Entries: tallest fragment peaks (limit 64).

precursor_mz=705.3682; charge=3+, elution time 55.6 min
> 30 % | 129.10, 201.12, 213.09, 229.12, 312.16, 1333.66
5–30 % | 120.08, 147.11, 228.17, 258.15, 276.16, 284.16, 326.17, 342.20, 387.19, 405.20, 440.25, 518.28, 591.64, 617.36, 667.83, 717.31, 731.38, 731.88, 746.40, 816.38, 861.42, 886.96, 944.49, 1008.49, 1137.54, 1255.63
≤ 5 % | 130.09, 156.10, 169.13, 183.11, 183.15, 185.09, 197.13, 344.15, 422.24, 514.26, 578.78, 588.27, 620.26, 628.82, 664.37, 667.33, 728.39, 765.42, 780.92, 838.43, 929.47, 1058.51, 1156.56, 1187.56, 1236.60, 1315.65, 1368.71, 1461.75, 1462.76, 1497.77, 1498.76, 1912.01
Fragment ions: 147.11 (y1 +K), 276.16 (y2 +E), 405.20 (y3 +E), 518.28 (y4 +I), 617.36 (y5 +V), 746.40 (y6 +E), 861.42 (y7 +D), 1008.49 (y8 +F), 1137.54 (y9 +E), 1236.60 (y10 +V), 1333.66 (y11 +P), 667.33 (y11++), 1461.75 (y12 +K), 731.38 (y12++), 780.92 (y13++ +V), 838.43 (y14++ +D), 886.96 (y15++ +P), 591.64 (y15+++), 229.12 (b2 +DI), 342.20 (b3 +I), 1368.71 (b12), 129.10 (y1-H2O), 130.09 (y1-NH3), 258.15 (y2-H2O), 387.19 (y3-H2O), 728.39 (y6-H2O), 1315.65 (y11-H2O), 201.12 (a2), 169.13 (PV-CO internal), 185.09 (PD-CO internal), 197.13 (PV internal), 213.09 (PD internal), 228.17 (VK internal), 312.16 (PDV internal), 326.17 (IPD internal), 344.15 (DEV internal), 440.25 (PDVK internal), 588.27 (PVEFD internal), 717.31 (PVEFDE internal), 120.08 (imm(F)), 731.88 (y12++ 13C), 1462.76 (y12 13C)
Candidates, best first:
1. DIIPDVKPVEFDEVIEEK (near certain)
PTMs: none
Chemical formula: C96H152N20O33
Monoisotopic mass: 2113.0831 Da
Mass error: -0.1 ppm
Cleavages seen: 16 of 17
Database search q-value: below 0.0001
Protein: Venom dipeptidyl peptidase 4 (LOC113501552, A0A7E5WD01)
Residues: 522-539
Protein's organism: Trichoplusia ni
Neutral mass: 2113.083 Da
Order taken from the database: D1-I2

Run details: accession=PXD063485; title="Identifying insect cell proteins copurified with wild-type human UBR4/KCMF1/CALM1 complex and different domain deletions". Sampled organism(s): Trichoplusia ni. Experimental condition: strain: High Five cells; material: purified recombinant human UBR4/KCMF1/CALM1 complex with copurified insect proteins; extract: HisTrap affinity and size-exclusion purification. Protein cleavage by trypsin. Fragment spectra were generated by HCD and measured on Orbitrap Exploris 480.